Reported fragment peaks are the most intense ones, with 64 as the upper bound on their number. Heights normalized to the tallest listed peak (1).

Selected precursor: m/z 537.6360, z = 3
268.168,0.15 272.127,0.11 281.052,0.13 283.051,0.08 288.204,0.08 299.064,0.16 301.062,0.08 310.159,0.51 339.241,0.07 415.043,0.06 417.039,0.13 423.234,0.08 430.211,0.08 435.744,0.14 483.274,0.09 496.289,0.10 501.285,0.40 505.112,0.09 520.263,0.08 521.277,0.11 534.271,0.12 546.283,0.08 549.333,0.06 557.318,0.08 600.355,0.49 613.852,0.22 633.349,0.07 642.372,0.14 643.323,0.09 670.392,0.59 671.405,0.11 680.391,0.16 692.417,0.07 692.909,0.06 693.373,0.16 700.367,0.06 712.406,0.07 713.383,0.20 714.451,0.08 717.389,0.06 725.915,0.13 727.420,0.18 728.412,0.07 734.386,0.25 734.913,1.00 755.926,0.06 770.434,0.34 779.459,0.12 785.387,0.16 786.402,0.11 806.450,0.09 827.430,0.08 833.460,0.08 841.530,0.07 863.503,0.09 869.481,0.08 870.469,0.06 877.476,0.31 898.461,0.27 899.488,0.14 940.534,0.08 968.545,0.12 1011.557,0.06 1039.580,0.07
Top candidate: AAELERDLIVK(+226.08)K
Assignment confidence: favoured, 80%
Not ruled out: AAELERDLIVKK(+226.08) (outside chance, 10%)
Matched peaks (top candidate):
mz,ion
272.127,b3
483.274,y2-H2O
501.285,y2
549.333,y7 2+
600.355,y3
613.852,y8 2+
670.392,y9 2+
725.915,y10-H2O 2+
734.913,y10 2+
770.434,y11 2+
785.387,b7
870.469,a8
898.461,b8
1011.557,b9

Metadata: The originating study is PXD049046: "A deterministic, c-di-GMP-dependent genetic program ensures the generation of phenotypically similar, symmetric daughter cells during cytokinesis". Taxonomy: Myxococcus xanthus. Sample conditions: material: cells; treatment: biotin 100 µM and cephalexin 35 µg/ml; time: 4 h; medium: 1% CTT liquid medium; extract: streptavidin enrichment of biotinylated proteins, on-bead tryptic digest. The sample was digested using trypsin. Instrument used: Orbitrap Exploris 480. Fragmentation used: HCD.